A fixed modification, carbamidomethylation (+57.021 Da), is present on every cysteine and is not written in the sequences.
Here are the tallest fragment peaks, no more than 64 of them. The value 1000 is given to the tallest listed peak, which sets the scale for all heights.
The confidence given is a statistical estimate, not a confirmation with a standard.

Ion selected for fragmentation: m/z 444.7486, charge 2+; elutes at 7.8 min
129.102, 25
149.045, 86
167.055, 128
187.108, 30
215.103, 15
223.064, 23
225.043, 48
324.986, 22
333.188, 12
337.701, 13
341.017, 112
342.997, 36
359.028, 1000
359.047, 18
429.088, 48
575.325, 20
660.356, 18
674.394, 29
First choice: DVVK[+114.0429]TGR
Certainty: highly likely, 90%
Elemental formula: C36H65N13O13
Matched intensity: 7%
Bond coverage: 3 of 6
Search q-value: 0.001
Observed mass: 887.483 Da
Residues the ladder does not order: D1-V2, T5-R7
Peak labels: y3 (333.188), y4 (575.325), y5 (674.394), y5 2+ (337.701), b2 (215.103), a2 (187.108)

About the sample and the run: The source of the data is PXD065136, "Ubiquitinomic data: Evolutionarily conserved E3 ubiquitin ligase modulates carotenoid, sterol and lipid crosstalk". In terms of species, the sample is from Phaffia rhodozyma. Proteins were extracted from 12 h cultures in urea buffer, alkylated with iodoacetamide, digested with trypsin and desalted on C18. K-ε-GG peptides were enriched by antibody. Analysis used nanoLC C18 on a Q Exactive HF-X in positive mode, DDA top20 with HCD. Conditions of this sample: strain: CBS 6938; material: cells; time: 12 h culture; extract: K-ε-GG ubiquitin remnant peptide enrichment. Peptides were generated by digestion with trypsin. MS2 spectra: HCD, acquired on Q Exactive HF-X.